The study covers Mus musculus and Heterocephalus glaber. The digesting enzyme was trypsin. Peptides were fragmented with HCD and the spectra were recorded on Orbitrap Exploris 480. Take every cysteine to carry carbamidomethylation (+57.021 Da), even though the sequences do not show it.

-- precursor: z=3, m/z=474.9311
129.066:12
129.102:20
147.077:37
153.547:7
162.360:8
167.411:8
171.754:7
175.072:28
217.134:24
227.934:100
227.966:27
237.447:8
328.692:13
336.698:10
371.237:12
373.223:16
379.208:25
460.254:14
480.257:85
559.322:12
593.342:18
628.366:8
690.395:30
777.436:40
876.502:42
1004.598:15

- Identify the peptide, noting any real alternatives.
  1) SSPFKVSPLTFGR: high

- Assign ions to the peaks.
  147.08 (a2), 175.07 (b2), 336.70 (y6-H2O++), 373.22 (PFK internal), 379.21 (y3), 460.25 (SPFK internal), 480.26 (y4), 559.32 (PFKVS internal), 593.34 (y5), 690.40 (y6), 777.44 (y7), 876.50 (y8), 1004.60 (y9)